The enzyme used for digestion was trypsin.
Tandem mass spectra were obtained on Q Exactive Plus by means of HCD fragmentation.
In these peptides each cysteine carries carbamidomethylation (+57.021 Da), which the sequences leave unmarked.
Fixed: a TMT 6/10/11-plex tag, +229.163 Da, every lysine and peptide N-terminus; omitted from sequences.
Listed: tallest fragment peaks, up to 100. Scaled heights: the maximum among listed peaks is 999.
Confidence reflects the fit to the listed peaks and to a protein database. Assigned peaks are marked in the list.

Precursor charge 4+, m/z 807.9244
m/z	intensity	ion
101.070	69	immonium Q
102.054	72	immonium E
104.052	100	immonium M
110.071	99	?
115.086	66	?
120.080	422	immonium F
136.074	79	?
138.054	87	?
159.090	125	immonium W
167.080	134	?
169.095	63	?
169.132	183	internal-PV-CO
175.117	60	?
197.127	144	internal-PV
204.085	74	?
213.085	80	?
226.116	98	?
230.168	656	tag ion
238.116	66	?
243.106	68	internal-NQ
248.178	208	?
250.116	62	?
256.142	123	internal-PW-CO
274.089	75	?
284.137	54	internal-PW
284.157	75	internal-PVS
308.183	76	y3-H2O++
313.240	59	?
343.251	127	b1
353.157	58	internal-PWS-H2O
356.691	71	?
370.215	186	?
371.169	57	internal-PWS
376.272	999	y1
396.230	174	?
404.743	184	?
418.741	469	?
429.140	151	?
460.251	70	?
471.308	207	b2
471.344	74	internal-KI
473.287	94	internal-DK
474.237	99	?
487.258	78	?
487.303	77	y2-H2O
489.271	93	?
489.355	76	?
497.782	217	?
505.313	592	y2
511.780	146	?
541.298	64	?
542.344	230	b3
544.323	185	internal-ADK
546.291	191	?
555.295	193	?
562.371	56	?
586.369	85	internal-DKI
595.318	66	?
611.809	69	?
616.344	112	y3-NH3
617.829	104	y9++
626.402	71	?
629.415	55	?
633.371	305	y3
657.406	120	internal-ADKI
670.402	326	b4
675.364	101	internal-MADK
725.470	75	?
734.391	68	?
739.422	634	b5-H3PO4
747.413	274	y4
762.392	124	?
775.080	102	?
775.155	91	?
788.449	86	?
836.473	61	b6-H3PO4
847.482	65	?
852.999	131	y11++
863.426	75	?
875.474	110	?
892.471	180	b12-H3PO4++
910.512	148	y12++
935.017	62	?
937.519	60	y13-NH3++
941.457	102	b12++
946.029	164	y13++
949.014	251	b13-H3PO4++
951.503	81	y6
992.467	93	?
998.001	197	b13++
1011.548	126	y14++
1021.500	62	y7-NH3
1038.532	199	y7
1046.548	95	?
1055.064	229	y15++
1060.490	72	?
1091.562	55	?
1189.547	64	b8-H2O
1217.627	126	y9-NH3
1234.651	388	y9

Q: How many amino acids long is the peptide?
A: Its length is 22 residues.

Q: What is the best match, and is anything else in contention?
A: IQAQS[Phospho]PWSMADKIPVSGFNQEK (99%)

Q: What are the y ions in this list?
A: y1, y2, y3, y4, y6, y7, y9, y11, y12, y13, y14 and y15.

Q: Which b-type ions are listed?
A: b1, b2, b3, b4, b12 and b13.